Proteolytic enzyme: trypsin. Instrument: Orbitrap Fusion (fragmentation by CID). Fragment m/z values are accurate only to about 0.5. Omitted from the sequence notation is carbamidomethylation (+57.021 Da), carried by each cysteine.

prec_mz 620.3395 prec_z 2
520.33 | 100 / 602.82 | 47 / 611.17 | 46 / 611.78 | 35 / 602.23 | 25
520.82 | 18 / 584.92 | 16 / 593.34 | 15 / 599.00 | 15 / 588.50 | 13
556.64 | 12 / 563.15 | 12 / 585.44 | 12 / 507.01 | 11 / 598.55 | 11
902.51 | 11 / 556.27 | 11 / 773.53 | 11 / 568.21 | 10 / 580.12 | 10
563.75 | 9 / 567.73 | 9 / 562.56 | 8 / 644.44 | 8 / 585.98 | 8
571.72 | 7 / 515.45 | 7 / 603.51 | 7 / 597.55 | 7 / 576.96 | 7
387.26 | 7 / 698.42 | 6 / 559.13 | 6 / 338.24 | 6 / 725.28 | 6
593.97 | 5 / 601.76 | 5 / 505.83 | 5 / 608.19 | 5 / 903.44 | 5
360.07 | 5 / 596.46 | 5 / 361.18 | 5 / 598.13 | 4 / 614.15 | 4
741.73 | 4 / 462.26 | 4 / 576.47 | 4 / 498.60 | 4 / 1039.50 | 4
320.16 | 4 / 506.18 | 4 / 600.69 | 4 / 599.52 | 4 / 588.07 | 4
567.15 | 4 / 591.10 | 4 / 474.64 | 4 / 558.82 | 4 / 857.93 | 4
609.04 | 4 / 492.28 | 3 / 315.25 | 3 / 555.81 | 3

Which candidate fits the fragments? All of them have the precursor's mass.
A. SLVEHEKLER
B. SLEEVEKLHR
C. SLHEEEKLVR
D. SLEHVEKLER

C, namely SLHEEEKLVR. How many b and y ions does each candidate match? 3 for A, 3 for B, 11 for C and 5 for D.

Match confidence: 0.99
What each peak is: b3-H2O (320.16) | b3 (338.24) | y3 (387.26) | y4 (515.45) | y8++ (520.33) | b5 (596.46) | parent-H2O++ (611.17) | y5 (644.44) | b6 (725.28) | y6 (773.53) | y7 (902.51) | y7 M+1 (903.44) | y8 (1039.50)